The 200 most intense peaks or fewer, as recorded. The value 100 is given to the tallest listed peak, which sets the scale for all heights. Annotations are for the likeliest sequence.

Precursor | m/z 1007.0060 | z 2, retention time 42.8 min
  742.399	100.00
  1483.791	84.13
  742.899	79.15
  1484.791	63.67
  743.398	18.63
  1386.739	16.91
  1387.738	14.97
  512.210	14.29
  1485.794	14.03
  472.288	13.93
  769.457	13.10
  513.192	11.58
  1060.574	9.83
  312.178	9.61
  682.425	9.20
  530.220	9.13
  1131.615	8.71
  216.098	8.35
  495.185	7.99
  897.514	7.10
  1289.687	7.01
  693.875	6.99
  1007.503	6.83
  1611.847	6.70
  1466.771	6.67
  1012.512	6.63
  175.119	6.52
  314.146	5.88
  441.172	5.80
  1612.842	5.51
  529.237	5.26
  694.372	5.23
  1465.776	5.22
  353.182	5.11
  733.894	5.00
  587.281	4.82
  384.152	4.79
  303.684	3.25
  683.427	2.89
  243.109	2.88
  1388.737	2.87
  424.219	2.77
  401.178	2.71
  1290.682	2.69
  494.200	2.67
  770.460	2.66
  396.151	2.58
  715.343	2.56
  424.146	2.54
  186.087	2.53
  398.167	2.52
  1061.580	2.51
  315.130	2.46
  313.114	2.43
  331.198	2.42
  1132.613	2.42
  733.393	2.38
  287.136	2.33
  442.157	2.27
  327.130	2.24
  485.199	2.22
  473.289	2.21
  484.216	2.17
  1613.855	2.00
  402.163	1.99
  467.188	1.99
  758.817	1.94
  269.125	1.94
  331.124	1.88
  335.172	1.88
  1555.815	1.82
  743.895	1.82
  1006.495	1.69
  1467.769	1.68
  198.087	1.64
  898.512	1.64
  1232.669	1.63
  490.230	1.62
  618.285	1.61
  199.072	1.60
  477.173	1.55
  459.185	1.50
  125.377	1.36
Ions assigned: 175.119: y1 +R; 472.288: y4 +PLS; 682.425: y6 +PL; 769.457: y7 +S; 897.514: y8 +Q; 1060.574: y9 +Y; 1131.615: y10 +A; 1232.669: y11 +T; 1289.687: y12 +G; 1386.739: y13 +P; 693.875: y13++; 1483.791: y14 +P; 742.399: y14++; 1611.847: y16 +GA; 216.098: b2 +NT; 331.124: b3 +N(deam); 402.163: b4 +A; 459.185: b5 +G; 530.220: b6 +A; 1465.776: y14-H2O; 1466.771: y14-NH3; 733.393: y14-H2O++; 198.087: b2-H2O; 199.072: b2-NH3; 313.114: b3-H2O; 384.152: b4-H2O; 441.172: b5-H2O; 442.157: b5-NH3; 512.210: b6-H2O; 513.192: b6-NH3; 315.130: internal-N(deam)AGA; 353.182: internal-PPGT; 424.219: internal-PPGTA; 490.230: internal-PGTAY; 587.281: internal-PPGTAY; 618.285: internal-PGTAYQ; 473.289: y4 isotope; 683.427: y6 isotope; 694.372: y13++ isotope; 742.899: y14++ isotope; 743.398: y14++ 2nd isotope; 743.895: y14++ 3rd isotope; 770.460: y7 isotope; 898.512: y8 isotope; 1061.580: y9 isotope; 1132.613: y10 isotope; 1290.682: y12 isotope; 1387.738: y13 isotope; 1388.737: y13 2nd isotope; 1467.769: y14-NH3 isotope; 1484.791: y14 isotope; 1485.794: y14 2nd isotope; 1612.842: y16 isotope; 1613.855: y16 2nd isotope
Hits:
  NTN(deam)AGAPPGTAYQSPLPLSR, 0.99
PTMs: deamidation on N3; Monoisotopic mass: 2011.9963 Da; Matched intensity: 86%; Bond coverage: 15 of 19; Source protein: 2-oxoglutarate dehydrogenase complex component E1 (OGDH, Q02218); Position in protein: 82-101; Observed mass: 2011.997 Da; Order not shown by the fragments: N1-T2, P15-L16, P17-S19

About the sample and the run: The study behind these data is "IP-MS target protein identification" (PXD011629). Sample conditions: material: SDS-PAGE gel band of immunoprecipitate; treatment: immunoprecipitation with monoclonal antibody; extract: antibody pull-down, in-gel digest. The proteins had been digested by trypsin. Fragmentation used: HCD.